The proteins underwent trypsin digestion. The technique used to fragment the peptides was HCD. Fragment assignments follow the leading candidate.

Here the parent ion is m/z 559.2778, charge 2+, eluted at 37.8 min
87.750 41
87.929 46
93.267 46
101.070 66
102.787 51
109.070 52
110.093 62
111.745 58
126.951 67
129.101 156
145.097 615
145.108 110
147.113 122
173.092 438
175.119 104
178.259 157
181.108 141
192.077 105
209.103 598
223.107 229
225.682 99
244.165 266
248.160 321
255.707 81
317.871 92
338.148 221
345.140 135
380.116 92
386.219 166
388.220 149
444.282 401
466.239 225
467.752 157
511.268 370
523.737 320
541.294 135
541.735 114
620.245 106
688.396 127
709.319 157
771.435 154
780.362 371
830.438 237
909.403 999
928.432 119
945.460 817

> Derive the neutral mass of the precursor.
1116.541 Da, from (m/z − 1.00728) × 2.

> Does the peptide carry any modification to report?
The answer is no.

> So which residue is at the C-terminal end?
Lysine (K)

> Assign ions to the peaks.
129.101 y1-H2O
145.097 a2
147.113 y1
173.092 b2
248.160 y2
345.140 b4
444.282 y4
830.438 y8
928.432 y9-NH3
945.460 y9

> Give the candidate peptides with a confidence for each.
1) TADGNNTPVTK (99%)

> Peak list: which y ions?
y1, y2, y4, y8 and y9.

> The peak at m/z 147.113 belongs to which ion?
What appears at m/z 147.113 is y1, namely the last residue (K), charge 1+.